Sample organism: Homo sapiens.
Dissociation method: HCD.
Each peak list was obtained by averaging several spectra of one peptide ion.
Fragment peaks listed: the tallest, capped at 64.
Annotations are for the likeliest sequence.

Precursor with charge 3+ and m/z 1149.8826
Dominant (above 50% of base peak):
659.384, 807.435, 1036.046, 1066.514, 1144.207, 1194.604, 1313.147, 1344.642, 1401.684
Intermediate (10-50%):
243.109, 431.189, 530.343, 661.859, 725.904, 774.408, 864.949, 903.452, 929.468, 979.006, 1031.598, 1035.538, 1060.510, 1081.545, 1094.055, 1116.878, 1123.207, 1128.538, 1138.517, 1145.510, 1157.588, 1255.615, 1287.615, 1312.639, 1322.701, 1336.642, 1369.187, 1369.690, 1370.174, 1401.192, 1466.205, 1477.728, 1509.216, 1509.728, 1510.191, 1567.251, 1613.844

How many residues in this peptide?
Length: 28 residues.

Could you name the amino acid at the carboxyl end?
Arginine, R.

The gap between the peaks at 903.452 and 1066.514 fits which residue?
The match is tyrosine (Y): gap 163.062, residue mass 163.063.

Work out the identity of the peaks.
530.343 y4 | 659.384 y5 +E | 774.408 y6 +D | 903.452 y7 +E | 1066.514 y8 +Y | 1194.604 y9 +K | 1322.701 y10 +K | 661.859 y10^2+ | 725.904 y11^2+ +K | 1613.844 y12 +Y | 807.435 y12^2+ | 864.949 y13^2+ +D | 929.468 y14^2+ +E | 979.006 y15^2+ +V | 1035.538 y16^2+ +L | 1287.615 y20^2+ | 1344.642 y21^2+ +N | 1401.192 y22^2+ +L | 1509.216 y24^2+ +SE | 431.189 b4 | 1255.615 y20-CH4SO^2+ | 1312.639 y21-CH4SO^2+ | 1369.187 y22-CH4SO^2+ | 1128.538 prec-CH4SO^3+ | 1144.207 prec-NH3^3+ | 243.109 int(QN) | 1036.046 y16^2+ 13C | 1313.147 y21-CH4SO^2+ 13C | 1369.690 y22-CH4SO^2+ 13C | 1370.174 y22-CH4SO^2+ 13C2 | 1401.684 y22^2+ 13C | 1509.728 y24^2+ 13C

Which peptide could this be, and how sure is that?
TSQNSELNNM[Oxidation]QDLVEDYKKKYEDEINKR (prob. 0.99)